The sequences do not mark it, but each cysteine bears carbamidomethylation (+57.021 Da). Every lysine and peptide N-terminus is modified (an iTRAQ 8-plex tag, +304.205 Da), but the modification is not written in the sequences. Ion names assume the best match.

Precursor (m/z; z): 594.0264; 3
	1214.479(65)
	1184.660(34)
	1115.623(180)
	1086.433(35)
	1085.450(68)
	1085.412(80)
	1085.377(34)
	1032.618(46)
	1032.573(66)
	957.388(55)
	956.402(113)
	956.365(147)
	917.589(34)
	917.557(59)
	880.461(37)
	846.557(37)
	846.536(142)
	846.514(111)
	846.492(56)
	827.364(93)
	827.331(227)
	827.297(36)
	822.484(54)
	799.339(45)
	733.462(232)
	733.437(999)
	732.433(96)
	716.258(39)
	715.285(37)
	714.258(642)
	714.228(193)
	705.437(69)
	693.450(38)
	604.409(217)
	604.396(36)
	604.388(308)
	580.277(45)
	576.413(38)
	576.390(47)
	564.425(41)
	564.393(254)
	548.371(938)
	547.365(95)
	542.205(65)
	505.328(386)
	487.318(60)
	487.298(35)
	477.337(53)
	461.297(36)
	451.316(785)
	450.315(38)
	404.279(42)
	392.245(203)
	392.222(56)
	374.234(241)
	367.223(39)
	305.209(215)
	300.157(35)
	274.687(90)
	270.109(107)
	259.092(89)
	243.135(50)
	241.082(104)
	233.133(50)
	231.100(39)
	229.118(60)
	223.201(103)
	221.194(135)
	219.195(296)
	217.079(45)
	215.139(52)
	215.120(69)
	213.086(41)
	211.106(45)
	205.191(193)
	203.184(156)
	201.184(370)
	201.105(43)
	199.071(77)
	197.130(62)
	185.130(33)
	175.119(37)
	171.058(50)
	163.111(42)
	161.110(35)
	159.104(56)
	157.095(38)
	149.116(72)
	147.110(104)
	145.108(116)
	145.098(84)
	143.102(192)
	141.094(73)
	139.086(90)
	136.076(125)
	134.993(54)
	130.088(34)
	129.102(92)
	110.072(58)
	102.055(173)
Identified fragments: y1+ at 451.32; y2+ at 548.37; y2++ at 274.69; b1+ at 392.25; b2+ at 505.33; b3+ at 604.40; b4+ at 733.44; b5+ at 846.51; b6+ at 917.56; b7+ at 1032.57; y5-NH3+ at 846.49; b2-H2O+ at 487.32; b8-H2O+ at 1115.62; a2+ at 477.34; a3+ at 576.41; a4+ at 705.44; int. IAD at 300.16; imm(E) at 102.06; intact tag at 305.21
Possible identities:
* SLVEIADTVPK: 99%
Calculated monoisotopic mass: 1779.0603 Da | Intensity explained: 37% | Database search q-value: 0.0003 | Protein's organism: Felis catus | Neutral mass: 1779.057 Da | Residues the ladder does not order: T8-V9

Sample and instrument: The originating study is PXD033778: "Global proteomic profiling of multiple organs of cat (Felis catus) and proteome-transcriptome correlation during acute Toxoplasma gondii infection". Organism: Felis catus. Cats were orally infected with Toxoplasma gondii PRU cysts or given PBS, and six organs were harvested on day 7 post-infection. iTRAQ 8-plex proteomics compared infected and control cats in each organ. Conditions of this sample: time: 7 days post-infection. The digestion used trypsin. MS instrument: TripleTOF 5600.